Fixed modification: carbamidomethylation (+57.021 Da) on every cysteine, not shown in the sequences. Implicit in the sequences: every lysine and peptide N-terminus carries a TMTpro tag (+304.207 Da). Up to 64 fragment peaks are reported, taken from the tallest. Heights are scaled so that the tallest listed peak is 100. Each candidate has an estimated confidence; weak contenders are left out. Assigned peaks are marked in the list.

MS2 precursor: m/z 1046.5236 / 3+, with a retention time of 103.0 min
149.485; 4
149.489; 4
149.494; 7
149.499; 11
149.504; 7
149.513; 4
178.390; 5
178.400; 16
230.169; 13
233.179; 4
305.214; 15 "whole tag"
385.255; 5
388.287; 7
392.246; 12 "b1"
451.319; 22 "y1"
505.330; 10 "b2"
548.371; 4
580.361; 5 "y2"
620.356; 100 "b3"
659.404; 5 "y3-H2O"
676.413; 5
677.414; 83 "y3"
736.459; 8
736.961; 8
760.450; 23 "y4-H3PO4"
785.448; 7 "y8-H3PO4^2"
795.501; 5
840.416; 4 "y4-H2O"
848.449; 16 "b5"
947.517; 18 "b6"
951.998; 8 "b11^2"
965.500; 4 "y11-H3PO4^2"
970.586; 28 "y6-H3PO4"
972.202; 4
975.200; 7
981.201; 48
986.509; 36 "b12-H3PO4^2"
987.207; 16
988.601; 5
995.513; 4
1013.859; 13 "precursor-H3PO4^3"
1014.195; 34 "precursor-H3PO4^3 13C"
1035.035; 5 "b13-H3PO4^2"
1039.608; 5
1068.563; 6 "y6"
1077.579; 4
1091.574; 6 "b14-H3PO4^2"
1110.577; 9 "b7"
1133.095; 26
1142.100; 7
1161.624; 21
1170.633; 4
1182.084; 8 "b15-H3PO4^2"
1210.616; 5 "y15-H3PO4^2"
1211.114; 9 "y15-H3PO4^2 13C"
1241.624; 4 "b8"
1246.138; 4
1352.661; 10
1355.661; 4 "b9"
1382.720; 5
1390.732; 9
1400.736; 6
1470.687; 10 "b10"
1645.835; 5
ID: SLDPMVYMNDKS(ph)PLT(ph)PEK
Confidence in the match: near certain, 99%
Modifications: phosphorylation on S12 and phosphorylation on T15
Formula: C114[13C]21H222N24[15N]6O45P2S2
Matched intensity: 63%
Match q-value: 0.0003
From protein: Protein-tyrosine kinase 2-beta (PTK2B, Q14289)
Organism: Homo sapiens
Measured neutral mass: 3136.549 Da
Order not shown by the fragments: P4-M5, P13-T15

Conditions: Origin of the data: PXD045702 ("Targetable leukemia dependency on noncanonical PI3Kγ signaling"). Sample source (organism): Homo sapiens. Peptides were produced with trypsin as the protease. Data were collected with HCD fragmentation on Orbitrap Fusion Lumos.